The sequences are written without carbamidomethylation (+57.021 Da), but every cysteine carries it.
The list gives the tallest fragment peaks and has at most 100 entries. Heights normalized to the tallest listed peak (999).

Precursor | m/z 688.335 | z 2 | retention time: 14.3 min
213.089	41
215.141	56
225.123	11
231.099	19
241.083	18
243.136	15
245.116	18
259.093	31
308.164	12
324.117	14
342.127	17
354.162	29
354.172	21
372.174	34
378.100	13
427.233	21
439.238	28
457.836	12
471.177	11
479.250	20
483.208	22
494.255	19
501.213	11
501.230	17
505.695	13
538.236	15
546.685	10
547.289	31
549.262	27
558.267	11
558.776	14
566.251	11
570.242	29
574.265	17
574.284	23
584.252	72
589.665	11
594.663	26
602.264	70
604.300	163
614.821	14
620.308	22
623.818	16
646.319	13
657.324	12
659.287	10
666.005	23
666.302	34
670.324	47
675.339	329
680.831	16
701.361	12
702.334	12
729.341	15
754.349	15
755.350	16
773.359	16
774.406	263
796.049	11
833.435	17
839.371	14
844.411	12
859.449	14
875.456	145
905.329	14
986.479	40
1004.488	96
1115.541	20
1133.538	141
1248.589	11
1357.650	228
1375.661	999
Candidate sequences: {"ELEETVAGERDK": "very high"}
PTMs: none | Chemical formula: C56H94N16O24 | Theoretical neutral mass: 1374.6627 Da | Intensity explained: 73% | Bond coverage: 8 of 11 | Source protein: Lamin-B2 (LMNB2, F1MJI7) | Position in protein: 341-352
Assigned peaks: 215.141 is a2, 225.123 is b2-H2O, 243.136 is b2, 245.116 is y2-NH3, 259.093 is int(EE), 354.162 is b3-H2O, 372.174 is b3, 483.208 is b4-H2O, 501.213 is b4, 547.289 is y4, 549.262 is b10-NH3^2, 558.267 is y10-H2O^2, 574.265 is a5, 584.252 is b5-H2O, 602.264 is b5, 604.300 is y5, 623.818 is y11^2, 657.324 is y6-H2O, 675.339 is y6, 754.349 is b7-H2O, 774.406 is y7, 875.456 is y8, 986.479 is y9-H2O, 1004.488 is y9, 1115.541 is y10-H2O, 1133.538 is y10, 1375.661 is prec

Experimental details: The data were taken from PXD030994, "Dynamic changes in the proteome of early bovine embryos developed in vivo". Derived from Bos taurus. Sample details: strain: Holstein (donor dams); material: pooled embryos; setting: developed in vivo; time: blastocyst. Enzyme: trypsin. The mass spectrometer was timsTOF Pro.